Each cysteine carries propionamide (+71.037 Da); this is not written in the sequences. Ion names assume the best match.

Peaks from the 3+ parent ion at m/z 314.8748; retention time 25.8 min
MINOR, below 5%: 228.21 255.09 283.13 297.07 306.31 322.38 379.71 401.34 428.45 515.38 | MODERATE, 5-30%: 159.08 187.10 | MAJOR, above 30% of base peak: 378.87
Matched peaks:
ion	m/z
y5(2+)	322.38
y6(2+) +I	378.87
b2 +SV	187.10
b3-NH3	283.13
a2	159.08
Candidate peptides: {"SVIINLKR": "high, 90%"}
Intensity explained: 90%
Backbone bonds with an ion: 2 of 7
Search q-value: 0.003
Observed mass: 941.603 Da
Residues whose order the peaks leave open: S1-V2, I4-R8

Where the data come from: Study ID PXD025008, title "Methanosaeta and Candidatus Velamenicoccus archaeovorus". The sample: run type: fraction series; organism: Methanosaeta and Candidatus Velamenicoccus archaeovorus (enrichment culture); material: cells; medium: methanogenic medium with limonene as carbon source; fraction: gel slice 10. The protease used was trypsin. The instrument in this experiment was LTQ Orbitrap Velos; ions were fragmented by CID. Low-resolution MS/MS; allow 0.5 m/z on fragment masses.